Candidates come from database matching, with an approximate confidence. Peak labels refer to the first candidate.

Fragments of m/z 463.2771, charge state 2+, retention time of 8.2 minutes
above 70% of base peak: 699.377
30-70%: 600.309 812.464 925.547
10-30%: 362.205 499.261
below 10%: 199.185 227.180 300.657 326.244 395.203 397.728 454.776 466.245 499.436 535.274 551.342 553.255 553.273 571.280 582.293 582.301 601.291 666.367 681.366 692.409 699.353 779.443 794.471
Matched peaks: 300.657 y6^2, 326.244 b3, 362.205 y4, 395.203 int(VTHG), 397.728 y8-18^2, 499.261 y5, 582.301 y6-18, 600.309 y6, 681.366 y7-18, 692.409 b7, 699.377 y7, 779.443 b8, 812.464 y8, 925.547 p
Ranked matches:
1. LLVTHGASK (99%)
Precursor error: +0.4 ppm
Matched intensity: 89%
Organism: Bos taurus
Order not fixed by the main ion series: G6-A7

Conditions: The sample derives from Bos taurus. Sample conditions: material: feces; setting: rewilded free-ranging herd, forest and coastal foraging; extract: microbial cell protein, in-gel tryptic digest. Enzymatic digestion was performed using trypsin. Instrument of acquisition: timsTOF Pro.